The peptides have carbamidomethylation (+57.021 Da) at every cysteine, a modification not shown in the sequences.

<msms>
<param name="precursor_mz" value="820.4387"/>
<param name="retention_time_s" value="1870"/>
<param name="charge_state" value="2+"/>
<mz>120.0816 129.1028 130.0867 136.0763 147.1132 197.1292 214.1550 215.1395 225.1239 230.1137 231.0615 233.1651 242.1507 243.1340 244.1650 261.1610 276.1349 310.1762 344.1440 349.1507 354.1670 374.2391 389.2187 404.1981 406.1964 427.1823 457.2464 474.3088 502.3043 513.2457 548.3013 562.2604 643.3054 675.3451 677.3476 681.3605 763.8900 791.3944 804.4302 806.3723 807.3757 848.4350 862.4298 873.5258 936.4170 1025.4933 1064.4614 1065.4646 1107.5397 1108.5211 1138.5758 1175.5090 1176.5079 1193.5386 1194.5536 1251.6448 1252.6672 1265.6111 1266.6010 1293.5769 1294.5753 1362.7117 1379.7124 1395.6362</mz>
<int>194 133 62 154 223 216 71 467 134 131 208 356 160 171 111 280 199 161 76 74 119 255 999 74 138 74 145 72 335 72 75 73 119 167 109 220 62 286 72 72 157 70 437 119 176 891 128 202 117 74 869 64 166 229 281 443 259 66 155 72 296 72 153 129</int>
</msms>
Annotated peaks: 147.11 y1 +K; 548.30 y5; 677.35 y6 +E; 791.39 y7 +N; 862.43 y8 +A; 1025.49 y9 +Y; 513.25 y9++; 1138.58 y10 +L; 1251.64 y11 +I; 1379.71 y12 +Q; 763.89 y13++ +F; 261.16 b2 +IF; 389.22 b3 +Q; 502.30 b4 +I; 129.10 y1-H2O; 130.09 y1-NH3; 1362.71 y12-NH3; 681.36 y12-H2O++; 233.17 a2; 474.31 a4; 214.16 internal QI-CO; 242.15 internal QI; 276.13 internal FQ; 349.15 internal YAN; 120.08 immonium F; 136.08 immonium Y
Peptide call: IFQILYANEGESKK
Estimated probability: 0.99
Formula: C75H118N18O23
Calculated monoisotopic mass: 1638.8617 Da
Mass error: +0.7 ppm
Backbone bonds with an ion: 10 of 13
Species: Homo sapiens
Order not fixed by the main ion series: G10-K13

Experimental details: The material is from Homo sapiens. Conditions of this sample: run type: fraction series; strain: MHCC97H; material: cells; health: hepatocellular carcinoma; method: Q Exactive, data-dependent LC-MS/MS; fraction: fraction 17. Peptides were fragmented with HCD.